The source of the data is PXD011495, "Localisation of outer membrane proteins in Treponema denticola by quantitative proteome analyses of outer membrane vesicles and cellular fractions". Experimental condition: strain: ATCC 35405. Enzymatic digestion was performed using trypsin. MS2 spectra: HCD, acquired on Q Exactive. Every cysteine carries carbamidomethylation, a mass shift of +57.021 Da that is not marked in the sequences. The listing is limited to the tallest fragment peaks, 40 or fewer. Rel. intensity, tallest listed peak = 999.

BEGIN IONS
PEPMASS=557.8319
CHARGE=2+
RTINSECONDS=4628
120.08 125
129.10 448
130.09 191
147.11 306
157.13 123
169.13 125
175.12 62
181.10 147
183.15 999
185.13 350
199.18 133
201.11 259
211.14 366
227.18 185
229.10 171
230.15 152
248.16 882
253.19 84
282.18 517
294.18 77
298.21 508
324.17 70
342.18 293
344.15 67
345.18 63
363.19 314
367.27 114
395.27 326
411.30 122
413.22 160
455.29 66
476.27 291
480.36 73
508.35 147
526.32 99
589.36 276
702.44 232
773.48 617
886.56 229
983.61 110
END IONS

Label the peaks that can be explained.
  147.11 y1
  248.16 y2
  363.19 y3
  476.27 y4
  589.36 y5
  702.44 y6
  773.48 y7
  886.56 y8
  983.61 y9
  229.10 b2
  342.18 b3
  413.22 b4
  129.10 y1-H2O
  130.09 y1-NH3
  230.15 y2-H2O
  345.18 y3-H2O
  324.17 b3-H2O
  201.11 a2
  157.13 internal-IA-CO
  183.15 internal-PI-CO
  185.13 internal-IA
  199.18 internal-LL-CO
  211.14 internal-PI
  227.18 internal-LL
  282.18 internal-PIA
  298.21 internal-IAL
  395.27 internal-PIAL
  411.30 internal-IALL
  455.29 internal-LLLD
  508.35 internal-PIALL

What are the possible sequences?
MPIALLLDTK
Reliability: 0.99

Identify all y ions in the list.
y1, y2, y3, y4, y5, y6, y7, y8 and y9.

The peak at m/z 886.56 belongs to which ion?
m/z 886.56 is identified as y8, representing the last 8 residues (IALLLDTK), charge 1+.